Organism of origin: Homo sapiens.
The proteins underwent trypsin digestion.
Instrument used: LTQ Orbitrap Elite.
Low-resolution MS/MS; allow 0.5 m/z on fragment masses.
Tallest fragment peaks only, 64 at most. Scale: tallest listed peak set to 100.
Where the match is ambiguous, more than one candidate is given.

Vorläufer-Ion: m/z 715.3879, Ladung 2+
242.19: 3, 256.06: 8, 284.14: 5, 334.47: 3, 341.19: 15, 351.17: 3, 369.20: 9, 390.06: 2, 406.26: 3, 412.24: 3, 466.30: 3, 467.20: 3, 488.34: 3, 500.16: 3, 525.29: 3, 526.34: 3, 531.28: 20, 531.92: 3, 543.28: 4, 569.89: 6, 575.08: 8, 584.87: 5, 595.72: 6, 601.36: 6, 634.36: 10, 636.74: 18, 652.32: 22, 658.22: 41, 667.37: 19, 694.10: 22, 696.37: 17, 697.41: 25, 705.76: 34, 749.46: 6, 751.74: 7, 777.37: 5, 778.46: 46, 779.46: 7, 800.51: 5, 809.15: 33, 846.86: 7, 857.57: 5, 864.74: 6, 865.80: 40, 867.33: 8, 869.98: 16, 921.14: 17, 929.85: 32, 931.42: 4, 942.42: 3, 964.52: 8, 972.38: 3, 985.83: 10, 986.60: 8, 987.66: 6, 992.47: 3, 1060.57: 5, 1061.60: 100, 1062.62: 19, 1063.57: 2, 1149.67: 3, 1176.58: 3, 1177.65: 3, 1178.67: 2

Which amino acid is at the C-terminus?
Arginine, symbol R.

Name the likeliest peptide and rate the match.
TGPLPWPAGFQPR[Label:13C(6)]
Estimated confidence: 99%

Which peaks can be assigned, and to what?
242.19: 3 none, 256.06: 8 b3, 284.14: 5 none, 334.47: 3 none, 341.19: 15 a4 or y6^2, 351.17: 3 b4-H2O, 369.20: 9 b4, 390.06: 2 none, 406.26: 3 y3, 412.24: 3 none, 466.30: 3 b5, 467.20: 3 none, 488.34: 3 none, 500.16: 3 none, 525.29: 3 none, 526.34: 3 none, 531.28: 20 y9^2, 531.92: 3 none, 543.28: 4 none, 569.89: 6 none, 575.08: 8 none, 584.87: 5 none, 595.72: 6 none, 601.36: 6 none, 634.36: 10 b6-H2O, 636.74: 18 y11^2, 652.32: 22 b6, 658.22: 41 none, 667.37: 19 none, 694.10: 22 none, 696.37: 17 none, 697.41: 25 none, 705.76: 34 none, 749.46: 6 b7, 751.74: 7 none, 777.37: 5 none, 778.46: 46 y7, 779.46: 7 y7 13C, 800.51: 5 none, 809.15: 33 none, 846.86: 7 none, 857.57: 5 none, 864.74: 6 none, 865.80: 40 none, 867.33: 8 none, 869.98: 16 none, 921.14: 17 none, 929.85: 32 none, 931.42: 4 none, 942.42: 3 none, 964.52: 8 y8, 972.38: 3 none, 985.83: 10 none, 986.60: 8 none, 987.66: 6 none, 992.47: 3 none, 1060.57: 5 none, 1061.60: 100 y9, 1062.62: 19 y9 13C, 1063.57: 2 none, 1149.67: 3 none, 1176.58: 3 none, 1177.65: 3 none, 1178.67: 2 none